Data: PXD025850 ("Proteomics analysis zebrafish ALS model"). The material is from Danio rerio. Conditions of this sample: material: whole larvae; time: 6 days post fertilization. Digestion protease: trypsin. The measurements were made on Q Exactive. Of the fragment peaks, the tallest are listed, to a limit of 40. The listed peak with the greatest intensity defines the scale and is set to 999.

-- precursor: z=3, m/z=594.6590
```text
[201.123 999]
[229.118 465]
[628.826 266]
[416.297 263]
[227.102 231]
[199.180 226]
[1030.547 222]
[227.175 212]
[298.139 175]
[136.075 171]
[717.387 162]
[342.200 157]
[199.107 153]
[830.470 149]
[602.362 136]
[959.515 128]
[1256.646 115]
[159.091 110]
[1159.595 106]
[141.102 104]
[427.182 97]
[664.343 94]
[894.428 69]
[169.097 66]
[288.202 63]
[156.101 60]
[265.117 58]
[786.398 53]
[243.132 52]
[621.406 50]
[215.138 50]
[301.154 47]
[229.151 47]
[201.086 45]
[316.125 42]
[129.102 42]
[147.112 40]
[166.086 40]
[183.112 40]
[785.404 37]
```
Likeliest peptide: DILLAPEAELDADLRK
Probability: 99%
Chemical formula: C78H132N20O27
Precursor error: -1.1 ppm
Matched intensity: 84%
Backbone bonds with an ion: 12 of 15
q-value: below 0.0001
Species: Danio rerio
Peak labels: [(129.102, "y1-H2O"), (141.102, "int. AP-CO"), (147.112, "y1"), (169.097, "int. AP"), (199.107, "int. PE-CO"), (199.180, "int. IL-CO"), (201.086, "int. EA"), (201.123, "a2"), (215.138, "int. EL-CO"), (227.102, "int. PE"), (227.175, "int. IL"), (229.118, "b2"), (243.132, "int. EL"), (298.139, "int. APE"), (342.200, "b3"), (416.297, "y3"), (427.182, "int. PEAE"), (602.362, "y5"), (628.826, "y11 2+"), (664.343, "y12 2+"), (717.387, "y6"), (830.470, "y7"), (959.515, "y8"), (1030.547, "y9"), (1159.595, "y10"), (1256.646, "y11")]